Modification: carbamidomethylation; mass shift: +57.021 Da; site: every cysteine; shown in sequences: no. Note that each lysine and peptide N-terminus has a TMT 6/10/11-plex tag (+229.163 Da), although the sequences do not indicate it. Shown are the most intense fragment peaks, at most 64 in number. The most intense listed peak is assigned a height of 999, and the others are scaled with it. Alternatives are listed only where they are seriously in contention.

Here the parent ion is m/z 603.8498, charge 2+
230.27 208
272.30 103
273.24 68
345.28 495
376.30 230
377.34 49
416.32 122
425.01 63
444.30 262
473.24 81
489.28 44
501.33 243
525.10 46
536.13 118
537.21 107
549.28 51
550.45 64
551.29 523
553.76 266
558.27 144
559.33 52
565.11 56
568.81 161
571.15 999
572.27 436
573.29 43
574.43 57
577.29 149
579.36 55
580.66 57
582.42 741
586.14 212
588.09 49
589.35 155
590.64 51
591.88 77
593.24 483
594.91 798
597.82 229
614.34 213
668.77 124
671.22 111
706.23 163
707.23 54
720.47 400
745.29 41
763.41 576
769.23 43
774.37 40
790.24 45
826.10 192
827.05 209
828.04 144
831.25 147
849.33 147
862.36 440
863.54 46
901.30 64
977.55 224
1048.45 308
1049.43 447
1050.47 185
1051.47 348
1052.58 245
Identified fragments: 345.28 b(1), 376.30 y(1), 377.34 y(1) isotope, 416.32 a(2), 444.30 b(2), 473.24 a(3), 501.33 b(3), 593.24 y(3), 594.91 p-H2O++, 614.34 b(4), 763.41 y(5), 862.36 y(6), 863.54 y(6) isotope
Candidates: {"DVGLGCK": "99%"}
Formula: C46[13C]8H93N11[15N]2O15S | Monoisotopic mass: 1205.6844 Da | Error: +0.5 ppm | Cleavages seen: 5 of 6 | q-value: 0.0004 | Protein match: Nociceptin receptor (Oprl1, P35377) | Position in protein: 352-358 | Protein's organism: Mus musculus | Precursor neutral mass: 1205.685 Da | Order not fixed by the main ion series: G5-C6

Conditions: The sample under study is from Mus musculus. Cleavage enzyme: trypsin. Acquired with CID fragmentation. Fragment tolerance: 0.5 m/z.